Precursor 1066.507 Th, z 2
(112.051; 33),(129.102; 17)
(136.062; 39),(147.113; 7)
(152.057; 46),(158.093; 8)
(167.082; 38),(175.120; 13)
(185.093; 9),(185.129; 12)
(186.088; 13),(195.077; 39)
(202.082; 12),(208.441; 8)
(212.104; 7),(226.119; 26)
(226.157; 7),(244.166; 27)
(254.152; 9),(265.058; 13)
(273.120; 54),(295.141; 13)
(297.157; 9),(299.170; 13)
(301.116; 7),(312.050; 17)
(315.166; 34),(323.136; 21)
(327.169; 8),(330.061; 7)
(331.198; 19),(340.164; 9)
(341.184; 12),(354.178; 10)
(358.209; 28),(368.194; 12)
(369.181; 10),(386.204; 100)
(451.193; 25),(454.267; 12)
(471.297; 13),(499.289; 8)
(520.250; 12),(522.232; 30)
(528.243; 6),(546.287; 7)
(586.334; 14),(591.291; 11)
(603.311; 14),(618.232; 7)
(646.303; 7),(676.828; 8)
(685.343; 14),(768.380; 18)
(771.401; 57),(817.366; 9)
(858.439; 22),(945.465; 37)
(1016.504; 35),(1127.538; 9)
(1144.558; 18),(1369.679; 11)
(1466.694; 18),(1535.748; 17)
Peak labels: 147.113 -> y1; 244.166 -> y2; 331.198 -> y3; 546.287 -> y5; 603.311 -> y6; 771.401 -> y8; 858.439 -> y9; 945.465 -> y10; 1016.504 -> y11; 1144.558 -> y12; 1369.679 -> y14; 685.343 -> y14²⁺; 817.366 -> y16²⁺; 315.166 -> b3; 386.204 -> b4; 499.289 -> b5; 129.102 -> y1-H2O; 226.157 -> y2-H2O; 1127.538 -> y12-NH3; 676.828 -> y14-NH3²⁺; 1535.748 -> y16-H3PO4; 768.380 -> y16-H3PO4²⁺; 297.157 -> b3-H2O; 368.194 -> b4-H2O; 369.181 -> b4-NH3; 358.209 -> a4; 471.297 -> a5; 158.093 -> NA-CO internal; 167.082 -> SP-H2O internal; 185.093 -> SP internal; 185.129 -> AI internal; 186.088 -> NA internal; 202.082 -> SN internal; 226.119 -> PQ internal; 265.058 -> PS[Phospho] internal; 273.120 -> SNA internal; 299.170 -> NAI internal; 354.178 -> PQQ internal; 528.243 -> PAGSQS internal; 618.232 -> PS[Phospho]PQQ internal
Proposed peptide: ISNAIPS[Phospho]PQQASSPAGSQSPK
Match confidence: 99%
Calculated monoisotopic mass: 2130.9947 Da | Share of listed intensity explained: 65% | Bonds covered: 14 of 20 | Protein: phosphoserine phosphatase (NCU02004, Q7SFM8) | Position in protein: 121-141 | Measured neutral mass: 2130.999 Da | Residues the ladder does not order: I1-N3, P6-S7, P8-Q9, P14-A15, S17-Q18

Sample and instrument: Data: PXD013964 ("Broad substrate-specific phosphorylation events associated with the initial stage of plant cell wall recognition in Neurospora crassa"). The biological material was derived from Neurospora crassa. Experimental condition: strain: FGSC 2489; genotype: wild type; medium: Vogel's salts, pre-grown on 2% sucrose; treatment: D-xylose; dose: 2 mM; time: 2 minute; extract: IMAC phosphopeptide enrichment. The proteins underwent trypsin digestion. Recorded on Q Exactive.